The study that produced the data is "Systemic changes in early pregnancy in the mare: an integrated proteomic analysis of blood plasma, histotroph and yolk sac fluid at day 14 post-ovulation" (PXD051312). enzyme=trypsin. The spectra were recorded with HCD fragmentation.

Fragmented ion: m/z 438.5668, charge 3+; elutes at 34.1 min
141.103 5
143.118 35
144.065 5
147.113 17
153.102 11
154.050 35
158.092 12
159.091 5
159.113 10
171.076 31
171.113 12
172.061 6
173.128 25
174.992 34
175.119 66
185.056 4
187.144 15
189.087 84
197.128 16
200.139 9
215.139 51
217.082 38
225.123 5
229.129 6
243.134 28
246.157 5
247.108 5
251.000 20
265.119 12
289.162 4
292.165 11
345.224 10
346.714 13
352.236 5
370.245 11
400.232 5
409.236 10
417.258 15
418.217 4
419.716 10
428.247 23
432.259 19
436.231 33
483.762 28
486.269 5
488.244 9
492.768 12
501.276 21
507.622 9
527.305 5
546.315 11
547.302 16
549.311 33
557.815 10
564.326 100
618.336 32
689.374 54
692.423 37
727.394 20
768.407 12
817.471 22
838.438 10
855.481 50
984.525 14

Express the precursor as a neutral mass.
With 1.00728 as the proton mass, (m/z − 1.00728) × 3 = 1312.679 Da.

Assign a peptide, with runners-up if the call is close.
SELEYKFNRK
Confidence: secure, 99%

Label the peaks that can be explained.
147.113 (y1); 417.258 (y3); 564.326 (y4); 692.423 (y5); 346.714 (y5++); 855.481 (y6); 428.247 (y6++); 984.525 (y7); 492.768 (y7++); 549.311 (y8++); 217.082 (b2); 400.232 (y3-NH3); 546.315 (y4-H2O); 547.302 (y4-NH3); 483.762 (y7-H2O++); 189.087 (a2); 418.217 (int(FNR))

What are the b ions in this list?
b2.

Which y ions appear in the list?
y1, y3, y4, y5, y6, y7 and y8.

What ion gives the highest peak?
At m/z 564.326: y4, corresponding to the last 4 residues (FNRK), charge 1+.